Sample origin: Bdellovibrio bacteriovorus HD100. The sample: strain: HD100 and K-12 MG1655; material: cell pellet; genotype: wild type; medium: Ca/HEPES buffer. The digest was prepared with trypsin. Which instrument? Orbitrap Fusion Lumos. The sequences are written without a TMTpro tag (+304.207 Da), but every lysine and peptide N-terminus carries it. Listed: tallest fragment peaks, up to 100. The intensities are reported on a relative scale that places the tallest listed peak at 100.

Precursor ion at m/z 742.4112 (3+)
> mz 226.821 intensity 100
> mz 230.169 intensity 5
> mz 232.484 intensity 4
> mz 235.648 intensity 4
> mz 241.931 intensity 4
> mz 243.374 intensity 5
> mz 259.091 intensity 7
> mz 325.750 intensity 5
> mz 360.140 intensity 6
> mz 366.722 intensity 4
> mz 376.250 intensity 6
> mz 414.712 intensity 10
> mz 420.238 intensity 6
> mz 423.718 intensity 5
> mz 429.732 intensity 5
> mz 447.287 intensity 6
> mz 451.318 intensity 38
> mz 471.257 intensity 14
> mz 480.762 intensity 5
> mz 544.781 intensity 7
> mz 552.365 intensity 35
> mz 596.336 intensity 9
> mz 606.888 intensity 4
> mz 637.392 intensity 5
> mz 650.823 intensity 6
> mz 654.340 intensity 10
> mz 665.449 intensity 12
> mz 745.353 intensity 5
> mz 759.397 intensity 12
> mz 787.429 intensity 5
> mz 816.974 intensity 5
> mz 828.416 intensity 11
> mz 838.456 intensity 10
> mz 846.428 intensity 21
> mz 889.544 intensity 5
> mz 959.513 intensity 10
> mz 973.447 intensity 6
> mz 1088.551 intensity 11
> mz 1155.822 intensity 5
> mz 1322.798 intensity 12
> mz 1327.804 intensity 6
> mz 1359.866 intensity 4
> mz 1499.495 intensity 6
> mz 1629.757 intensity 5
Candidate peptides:
* AGYYSLETEELLTK	0.99
Molecular formula: C89[13C]14H163N17[15N]4O32
Calculated mass: 2224.2124 Da
Precursor error: -0.3 ppm
Explained intensity: 37%
Protein: Uncharacterized protein (Bd0346, Q6MQV8)
Protein positions: 64-77
Labelled peaks: 451.318 y1, 552.365 y2, 665.449 y3, 376.250 b1, 596.336 b3, 759.397 b4, 846.428 b5, 959.513 b6, 1088.551 b7, 828.416 b5-H2O, 360.140 internal ETE